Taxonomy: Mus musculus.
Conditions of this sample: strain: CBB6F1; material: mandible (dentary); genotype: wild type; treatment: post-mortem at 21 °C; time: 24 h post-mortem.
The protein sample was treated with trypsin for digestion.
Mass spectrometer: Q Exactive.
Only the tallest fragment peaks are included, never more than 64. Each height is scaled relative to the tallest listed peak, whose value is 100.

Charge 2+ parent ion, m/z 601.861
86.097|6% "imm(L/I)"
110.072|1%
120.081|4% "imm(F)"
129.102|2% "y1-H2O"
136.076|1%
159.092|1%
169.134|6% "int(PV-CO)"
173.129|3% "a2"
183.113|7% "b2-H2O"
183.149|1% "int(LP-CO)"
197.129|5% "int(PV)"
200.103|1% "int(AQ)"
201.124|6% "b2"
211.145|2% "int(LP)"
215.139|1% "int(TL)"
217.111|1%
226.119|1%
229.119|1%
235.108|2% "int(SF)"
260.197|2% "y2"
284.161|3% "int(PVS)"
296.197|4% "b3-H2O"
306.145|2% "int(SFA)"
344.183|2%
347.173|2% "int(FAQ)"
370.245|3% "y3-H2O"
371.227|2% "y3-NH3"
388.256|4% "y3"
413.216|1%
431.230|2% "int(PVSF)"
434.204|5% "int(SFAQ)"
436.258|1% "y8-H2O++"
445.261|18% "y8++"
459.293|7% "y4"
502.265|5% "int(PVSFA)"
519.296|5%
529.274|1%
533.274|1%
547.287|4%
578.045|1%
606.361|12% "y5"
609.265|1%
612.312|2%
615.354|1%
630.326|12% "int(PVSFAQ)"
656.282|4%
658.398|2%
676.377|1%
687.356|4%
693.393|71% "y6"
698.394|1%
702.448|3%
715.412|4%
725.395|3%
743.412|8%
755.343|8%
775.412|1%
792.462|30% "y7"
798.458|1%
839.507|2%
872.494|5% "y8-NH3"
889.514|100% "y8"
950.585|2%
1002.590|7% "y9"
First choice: VTLPVSFAQLK [secure, 99%]
Mods: none | Molecular formula: C57H95N13O15 | Calculated mass: 1201.7071 Da | Share of listed intensity explained: 82% | Cleavages seen: 8 of 10 | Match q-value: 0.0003 | Neutral mass: 1201.707 Da | Termini: one end was not made by the enzyme